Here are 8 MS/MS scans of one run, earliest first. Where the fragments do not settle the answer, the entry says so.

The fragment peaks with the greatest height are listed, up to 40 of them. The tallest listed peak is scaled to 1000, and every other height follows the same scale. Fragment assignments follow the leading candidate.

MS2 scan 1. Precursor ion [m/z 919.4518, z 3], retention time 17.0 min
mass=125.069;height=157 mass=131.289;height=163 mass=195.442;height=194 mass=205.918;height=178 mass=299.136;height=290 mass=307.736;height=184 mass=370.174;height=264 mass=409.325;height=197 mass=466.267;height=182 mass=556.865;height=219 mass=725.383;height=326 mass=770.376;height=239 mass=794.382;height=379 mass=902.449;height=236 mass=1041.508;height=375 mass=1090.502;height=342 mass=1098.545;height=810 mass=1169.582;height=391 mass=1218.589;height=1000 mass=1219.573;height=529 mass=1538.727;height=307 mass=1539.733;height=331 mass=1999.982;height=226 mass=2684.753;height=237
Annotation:
| m/z | ion |
|---|---|
| 466.267 | y4 |
| 725.383 | y7 +TSA |
| 1041.508 | y10 +TNT |
| 1098.545 | y11 +G |
| 1169.582 | y12 +A |
| 1538.727 | y16 |
| 902.449 | b8 |
| 1218.589 | b11 +STQ |
| 794.382 | b15(2+) |
| 1539.733 | y16 M+1 |
Best match: SQNR(+6)PQGQSTQPSNAAGTNTTSASTPR(+6), 90%

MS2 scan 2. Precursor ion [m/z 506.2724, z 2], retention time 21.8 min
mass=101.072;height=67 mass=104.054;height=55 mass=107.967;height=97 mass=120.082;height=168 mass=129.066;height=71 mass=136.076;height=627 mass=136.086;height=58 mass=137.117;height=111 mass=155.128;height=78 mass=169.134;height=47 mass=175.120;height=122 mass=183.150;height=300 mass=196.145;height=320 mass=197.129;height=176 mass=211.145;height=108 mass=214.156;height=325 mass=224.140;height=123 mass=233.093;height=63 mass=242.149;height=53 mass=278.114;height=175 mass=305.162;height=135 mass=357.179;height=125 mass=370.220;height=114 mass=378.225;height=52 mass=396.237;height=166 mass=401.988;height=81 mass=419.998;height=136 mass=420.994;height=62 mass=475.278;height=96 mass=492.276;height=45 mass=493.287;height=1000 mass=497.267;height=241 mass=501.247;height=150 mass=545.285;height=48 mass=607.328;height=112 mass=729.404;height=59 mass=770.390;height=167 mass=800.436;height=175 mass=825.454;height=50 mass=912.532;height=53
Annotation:
| m/z | ion |
|---|---|
| 155.128 | y1 +K(+8) |
| 396.237 | y4 +PSG |
| 493.287 | y5 +P |
| 607.328 | y6 +N |
| 770.390 | y7 +Y |
| 242.149 | b2 +QI |
| 137.117 | y1-H2O |
| 378.225 | y4-H2O |
| 475.278 | y5-H2O |
| 224.140 | b2-H2O |
| 501.247 | b4-H2O |
| 101.072 | a1 |
| 214.156 | a2 |
| 497.267 | prec-H2O(2+) |
| 278.114 | int(YN) |
| 136.076 | imm(Y) |
Best match: QIYNPPSGK(+8), 99%

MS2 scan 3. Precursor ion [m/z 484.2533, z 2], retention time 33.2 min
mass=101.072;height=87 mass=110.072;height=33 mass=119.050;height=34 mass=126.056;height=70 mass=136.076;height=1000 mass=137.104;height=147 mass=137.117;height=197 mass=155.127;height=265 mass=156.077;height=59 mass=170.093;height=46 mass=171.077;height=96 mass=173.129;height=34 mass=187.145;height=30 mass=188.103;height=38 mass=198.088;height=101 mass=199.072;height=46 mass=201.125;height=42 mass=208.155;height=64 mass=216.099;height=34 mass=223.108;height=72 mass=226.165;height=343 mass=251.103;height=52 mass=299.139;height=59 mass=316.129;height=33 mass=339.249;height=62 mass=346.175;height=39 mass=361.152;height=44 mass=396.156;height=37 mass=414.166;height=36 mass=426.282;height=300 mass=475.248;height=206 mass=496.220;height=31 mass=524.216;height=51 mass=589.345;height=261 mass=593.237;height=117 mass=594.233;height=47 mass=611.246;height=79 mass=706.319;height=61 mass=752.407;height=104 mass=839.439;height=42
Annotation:
| m/z | ion |
|---|---|
| 155.127 | y1 +K(+8) |
| 226.165 | y2 +A |
| 339.249 | y3 +I |
| 426.282 | y4 +S |
| 589.345 | y5 +Y |
| 752.407 | y6 +Y |
| 839.439 | y7 +S |
| 216.099 | b2 +QS |
| 137.117 | y1-H2O |
| 208.155 | y2-H2O |
| 198.088 | b2-H2O |
| 199.072 | b2-NH3 |
| 361.152 | b3-H2O |
| 524.216 | b4-H2O |
| 611.246 | b5-H2O |
| 101.072 | a1 |
| 188.103 | a2 |
| 475.248 | prec-H2O(2+) |
| 173.129 | int(SI-CO) |
| 201.125 | int(SI) |
| 223.108 | int(SY-CO) |
| 251.103 | int(SY) |
| 396.156 | int(SYY-H2O) |
| 414.166 | int(SYY) |
| 136.076 | imm(Y) |
Best match: QSYYSIAK(+8), 99%

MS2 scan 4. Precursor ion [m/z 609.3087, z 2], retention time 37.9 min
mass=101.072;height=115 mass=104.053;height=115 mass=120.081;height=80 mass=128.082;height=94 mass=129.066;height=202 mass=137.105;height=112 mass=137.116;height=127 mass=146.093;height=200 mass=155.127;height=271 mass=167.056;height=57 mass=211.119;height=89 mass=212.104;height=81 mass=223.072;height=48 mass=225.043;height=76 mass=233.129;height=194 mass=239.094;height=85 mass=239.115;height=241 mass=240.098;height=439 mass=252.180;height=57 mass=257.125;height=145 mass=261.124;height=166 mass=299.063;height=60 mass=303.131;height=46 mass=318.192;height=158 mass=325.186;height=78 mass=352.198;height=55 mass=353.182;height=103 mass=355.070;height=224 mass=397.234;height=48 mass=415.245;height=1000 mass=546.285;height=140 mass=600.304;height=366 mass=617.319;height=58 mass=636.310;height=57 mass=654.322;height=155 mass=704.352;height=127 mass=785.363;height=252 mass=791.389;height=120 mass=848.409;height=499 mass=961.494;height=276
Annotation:
| m/z | ion |
|---|---|
| 155.127 | y1 +K(+8) |
| 318.192 | y2 +Y |
| 415.245 | y3 +P |
| 546.285 | y4 +M |
| 617.319 | y5 +A |
| 704.352 | y6 +S |
| 791.389 | y7 +S |
| 848.409 | y8 +G |
| 961.494 | y9 +I |
| 257.125 | b2 +QQ |
| 137.116 | y1-H2O |
| 397.234 | y3-H2O |
| 239.115 | b2-H2O |
| 240.098 | b2-NH3 |
| 352.198 | b3-H2O |
| 353.182 | b3-NH3 |
| 654.322 | b7-H2O |
| 785.363 | b8-H2O |
| 101.072 | a1 |
| 600.304 | prec-H2O(2+) |
| 233.129 | int(PY-CO) |
| 261.124 | int(PY) |
| 303.131 | int(GSSA) |
| 104.053 | imm(M) |
Best match: QQIGSSAMPYK(+8), 99%

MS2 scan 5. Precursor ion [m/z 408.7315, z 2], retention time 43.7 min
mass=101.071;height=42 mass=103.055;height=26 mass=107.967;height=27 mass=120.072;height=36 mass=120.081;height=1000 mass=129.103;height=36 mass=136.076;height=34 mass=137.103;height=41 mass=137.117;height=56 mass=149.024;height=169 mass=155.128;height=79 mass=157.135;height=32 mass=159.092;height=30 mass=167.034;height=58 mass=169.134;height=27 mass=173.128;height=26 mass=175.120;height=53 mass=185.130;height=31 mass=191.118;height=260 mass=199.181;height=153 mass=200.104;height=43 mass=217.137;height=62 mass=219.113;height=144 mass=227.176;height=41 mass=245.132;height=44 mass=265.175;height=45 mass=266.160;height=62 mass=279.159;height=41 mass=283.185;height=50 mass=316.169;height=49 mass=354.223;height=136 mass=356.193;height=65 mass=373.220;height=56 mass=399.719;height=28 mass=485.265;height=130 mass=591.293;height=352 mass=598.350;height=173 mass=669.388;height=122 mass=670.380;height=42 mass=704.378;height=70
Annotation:
| m/z | ion |
|---|---|
| 155.128 | y1 +K(+8) |
| 283.185 | y2 +Q |
| 354.223 | y3 +A |
| 485.265 | y4 +M |
| 598.350 | y5 +L |
| 669.388 | y6 +A |
| 219.113 | b2 +FA |
| 137.117 | y1-H2O |
| 265.175 | y2-H2O |
| 266.160 | y2-NH3 |
| 191.118 | a2 |
| 157.135 | int(AL-CO) |
| 185.130 | int(AL) |
| 200.104 | int(AQ) |
| 217.137 | int(LM-CO) |
| 245.132 | int(LM) |
| 316.169 | int(ALM) |
| 101.071 | imm(Q) |
| 120.081 | imm(F) |
Best match: FALMAQK(+8), 99%

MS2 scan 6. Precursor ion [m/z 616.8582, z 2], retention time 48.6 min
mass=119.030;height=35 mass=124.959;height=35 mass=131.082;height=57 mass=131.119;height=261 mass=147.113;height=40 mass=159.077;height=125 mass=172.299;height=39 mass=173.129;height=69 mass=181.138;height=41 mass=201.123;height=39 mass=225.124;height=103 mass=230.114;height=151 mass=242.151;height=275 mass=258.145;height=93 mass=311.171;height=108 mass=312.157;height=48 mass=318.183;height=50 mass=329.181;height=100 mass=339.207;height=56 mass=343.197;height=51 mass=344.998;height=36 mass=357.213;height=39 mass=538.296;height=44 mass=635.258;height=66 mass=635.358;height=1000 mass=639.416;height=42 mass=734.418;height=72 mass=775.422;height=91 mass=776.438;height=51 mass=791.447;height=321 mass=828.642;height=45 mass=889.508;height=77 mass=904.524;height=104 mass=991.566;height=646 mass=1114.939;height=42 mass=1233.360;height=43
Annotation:
| m/z | ion |
|---|---|
| 181.138 | y1 +R(+6) |
| 339.207 | y3 +AS |
| 538.296 | y6 +GAA |
| 635.358 | y7 +P |
| 318.183 | y7(2+) |
| 734.418 | y8 +V |
| 791.447 | y9 +G |
| 904.524 | y10 +L |
| 991.566 | y11 +S |
| 242.151 | b2 +LQ |
| 329.181 | b3 +S |
| 225.124 | b2-NH3 |
| 311.171 | b3-H2O |
| 312.157 | b3-NH3 |
| 131.082 | int(AS-CO) |
| 159.077 | int(AS) |
| 173.129 | int(SL-CO) |
| 201.123 | int(SL) |
| 230.114 | int(AAS) |
| 258.145 | int(SLG) |
| 357.213 | int(SLGV) |
Best match: LQSLGVPGAAASR(+6), 99%

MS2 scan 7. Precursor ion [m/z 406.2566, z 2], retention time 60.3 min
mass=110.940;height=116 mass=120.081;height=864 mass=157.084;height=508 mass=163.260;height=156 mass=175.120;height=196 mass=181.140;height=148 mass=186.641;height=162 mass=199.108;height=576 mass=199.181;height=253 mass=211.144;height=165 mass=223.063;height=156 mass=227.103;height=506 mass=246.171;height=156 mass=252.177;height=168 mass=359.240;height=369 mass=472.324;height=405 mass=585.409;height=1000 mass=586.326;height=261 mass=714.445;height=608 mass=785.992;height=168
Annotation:
| m/z | ion |
|---|---|
| 175.120 | y1 +R |
| 359.240 | y3 +AI |
| 472.324 | y4 +L |
| 585.409 | y5 +L |
| 714.445 | y6 +E |
| 227.103 | b2 +PE |
| 199.108 | a2 |
Best match: PELLAIR, 30%; else PELIAIR, 30%; else PELLALR, 30%; else EPILALR, 5%

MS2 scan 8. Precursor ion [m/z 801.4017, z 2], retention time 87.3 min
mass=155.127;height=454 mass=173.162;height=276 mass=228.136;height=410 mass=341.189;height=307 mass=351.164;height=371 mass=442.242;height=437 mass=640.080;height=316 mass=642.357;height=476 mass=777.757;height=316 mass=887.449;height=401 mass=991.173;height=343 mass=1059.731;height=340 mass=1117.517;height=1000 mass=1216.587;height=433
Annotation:
| m/z | ion |
|---|---|
| 155.127 | y1 +K(+8) |
| 341.189 | y3 +DA |
| 442.242 | y4 +T |
| 642.357 | y6 +SL |
| 887.449 | y8 +NM |
| 1117.517 | y10 +TE |
| 1216.587 | y11 +V |
| 228.136 | b2 +IN |
Best match: INGTVTENMSLTDAK(+8), 99%

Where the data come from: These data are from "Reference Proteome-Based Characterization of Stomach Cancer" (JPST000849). In terms of species, the sample is from Homo sapiens. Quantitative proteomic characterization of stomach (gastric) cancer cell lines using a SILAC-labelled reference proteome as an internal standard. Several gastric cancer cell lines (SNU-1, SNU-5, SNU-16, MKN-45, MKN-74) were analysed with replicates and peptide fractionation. Gastric cancer cell lysates mixed with a heavy SILAC-labelled reference proteome, digested, peptides fractionated, and fractions analysed by LC-MS/MS on a Q Exactive. Sample details: strain: MKN-74; material: cells; health: stomach cancer; fraction: fraction 7. Proteolysis was carried out with trypsin. How were the spectra acquired? On Q Exactive, using HCD.